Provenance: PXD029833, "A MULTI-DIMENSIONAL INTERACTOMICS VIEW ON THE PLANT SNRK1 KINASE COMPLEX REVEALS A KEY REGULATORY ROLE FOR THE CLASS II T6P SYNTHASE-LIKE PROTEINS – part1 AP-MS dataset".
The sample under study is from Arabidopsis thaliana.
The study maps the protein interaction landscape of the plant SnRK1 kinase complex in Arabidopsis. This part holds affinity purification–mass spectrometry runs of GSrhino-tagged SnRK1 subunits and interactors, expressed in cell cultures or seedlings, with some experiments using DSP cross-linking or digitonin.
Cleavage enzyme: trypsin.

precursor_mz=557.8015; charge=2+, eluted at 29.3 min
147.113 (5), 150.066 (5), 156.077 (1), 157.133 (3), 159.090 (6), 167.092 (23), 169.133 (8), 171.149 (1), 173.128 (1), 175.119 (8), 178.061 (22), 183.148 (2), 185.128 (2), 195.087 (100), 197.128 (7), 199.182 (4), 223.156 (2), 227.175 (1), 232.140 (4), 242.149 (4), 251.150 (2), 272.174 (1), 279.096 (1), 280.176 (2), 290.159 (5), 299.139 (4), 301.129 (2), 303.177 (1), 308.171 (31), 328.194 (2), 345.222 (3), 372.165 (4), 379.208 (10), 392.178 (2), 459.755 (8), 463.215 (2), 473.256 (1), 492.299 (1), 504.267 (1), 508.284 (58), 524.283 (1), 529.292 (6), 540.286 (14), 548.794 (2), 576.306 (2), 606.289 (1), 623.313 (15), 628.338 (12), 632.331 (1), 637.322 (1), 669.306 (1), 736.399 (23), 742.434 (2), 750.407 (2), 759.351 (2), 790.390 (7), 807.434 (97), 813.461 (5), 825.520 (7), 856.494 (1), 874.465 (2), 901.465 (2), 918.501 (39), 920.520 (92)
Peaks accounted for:
- internal IA-CO, 157.133
- a2, 167.092
- y1, 175.119
- internal IA, 185.128
- b2, 195.087
- internal HI-CO, 223.156
- y2, 232.140
- internal HI, 251.150
- internal DY, 279.096
- a3, 280.176
- b3-H2O, 290.159
- b3, 308.171
- y3-NH3, 328.194
- y3, 345.222
- b4, 379.208
- internal LDY, 392.178
- internal ALDY, 463.215
- y4, 508.284
- y9(2+), 529.292
- precursor-H2O(2+), 548.794
- y5-NH3, 606.289
- y5, 623.313
- y6, 736.399
- y7, 807.434
- y8, 920.520
Rank 1: GHIALDYLGR
Posterior probability: 0.99
Molecular formula: C50H79N15O14
Explained intensity: 72%
Backbone bonds with an ion: 9 of 9
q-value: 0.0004
Observed mass: 1113.588 Da
Order not fixed by the main ion series: none